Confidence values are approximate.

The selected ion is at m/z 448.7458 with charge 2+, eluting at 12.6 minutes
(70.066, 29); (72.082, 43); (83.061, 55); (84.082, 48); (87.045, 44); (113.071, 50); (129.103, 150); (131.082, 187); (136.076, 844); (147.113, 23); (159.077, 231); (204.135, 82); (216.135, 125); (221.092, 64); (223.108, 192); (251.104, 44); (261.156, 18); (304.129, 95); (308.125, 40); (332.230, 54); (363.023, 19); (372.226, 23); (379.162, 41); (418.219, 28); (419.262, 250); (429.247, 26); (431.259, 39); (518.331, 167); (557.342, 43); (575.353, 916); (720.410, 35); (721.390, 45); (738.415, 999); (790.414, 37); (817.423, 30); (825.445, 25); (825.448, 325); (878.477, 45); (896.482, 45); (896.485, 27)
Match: ASYGVSKGK
How sure: 99%
Mods: none | Calculated monoisotopic mass: 895.4763 Da | Mass error: +0.8 ppm | Cleavages seen: 8 of 8 | Protein: Heterogeneous nuclear ribonucleoprotein U (HNRNPU, Q00839) | Residues: 325-333 | Protein's organism: Homo sapiens | Neutral mass: 895.477 Da
Interpreted peaks: 72.082 = V immonium, 84.082 = K-NH3 immonium, 129.103 = y(1)-H2O, 131.082 = a(2), 136.076 = Y immonium, 147.113 = y(1), 159.077 = b(2), 204.135 = y(2), 216.135 = internal-SK, 221.092 = internal-YG, 223.108 = internal-SY-CO, 251.104 = internal-SY, 304.129 = b(3)-H2O, 308.125 = internal-SYG, 332.230 = y(3), 372.226 = internal-GVSK, 379.162 = b(4), 419.262 = y(4), 518.331 = y(5), 557.342 = y(6)-H2O, 575.353 = y(6), 720.410 = y(7)-H2O, 721.390 = y(7)-NH3, 738.415 = y(7), 825.445 = y(8), 896.485 = parent

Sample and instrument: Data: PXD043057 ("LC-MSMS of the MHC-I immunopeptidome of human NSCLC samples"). Sample organism: Homo sapiens. Conditions of this sample: material: lung tumor tissue; clinical group: non-small cell lung carcinoma; extract: MHC class I immunoprecipitation (W6/32), eluted peptides. Enzyme: none (no digestion step). Acquisition was done on orbitrap.